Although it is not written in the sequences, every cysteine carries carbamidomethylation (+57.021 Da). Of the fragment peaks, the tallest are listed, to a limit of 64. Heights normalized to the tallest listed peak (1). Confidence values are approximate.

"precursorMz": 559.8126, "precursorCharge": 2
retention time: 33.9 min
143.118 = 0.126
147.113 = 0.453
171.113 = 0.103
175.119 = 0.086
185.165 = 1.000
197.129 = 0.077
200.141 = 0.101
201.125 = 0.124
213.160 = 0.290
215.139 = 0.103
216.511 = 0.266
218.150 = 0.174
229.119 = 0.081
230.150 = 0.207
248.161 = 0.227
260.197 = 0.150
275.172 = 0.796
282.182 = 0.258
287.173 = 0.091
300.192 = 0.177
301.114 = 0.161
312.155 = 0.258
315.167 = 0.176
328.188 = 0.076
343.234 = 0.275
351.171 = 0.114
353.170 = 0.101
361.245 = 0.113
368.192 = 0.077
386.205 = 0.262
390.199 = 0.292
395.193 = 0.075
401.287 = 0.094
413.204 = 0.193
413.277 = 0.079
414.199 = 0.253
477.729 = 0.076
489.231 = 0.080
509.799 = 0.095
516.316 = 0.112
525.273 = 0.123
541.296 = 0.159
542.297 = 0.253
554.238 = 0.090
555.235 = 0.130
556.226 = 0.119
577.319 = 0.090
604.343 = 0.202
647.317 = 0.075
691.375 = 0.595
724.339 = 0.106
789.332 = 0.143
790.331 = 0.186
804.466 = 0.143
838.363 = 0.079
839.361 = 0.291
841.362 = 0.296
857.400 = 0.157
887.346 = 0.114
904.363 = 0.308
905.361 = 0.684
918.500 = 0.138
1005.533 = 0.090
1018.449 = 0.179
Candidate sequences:
* LSNLSSATVAR: 90%
Monoisotopic mass: 1117.6091 Da
Precursor mass error: +1.3 ppm
Intensity explained: 13%
Bond coverage: 6 of 10
Precursor neutral mass: 1117.611 Da
Annotation: 175.119 (y1), 201.125 (b2), 287.173 (a3), 315.167 (b3), 604.343 (y6), 691.375 (y7), 804.466 (y8), 918.500 (y9), 1005.533 (y10)

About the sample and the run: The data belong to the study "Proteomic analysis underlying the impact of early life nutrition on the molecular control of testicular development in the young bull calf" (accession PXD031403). The sample was prepared from Bos taurus. Holstein bull calves were fed a high or moderate plane of nutrition for the first 12 weeks of life. Testes parenchyma proteomes were compared to see how early life nutrition affects testicular development. The sample: material: testes parenchyma. Cleavage enzyme: trypsin. Recorded with HCD fragmentation (instrument: Q Exactive).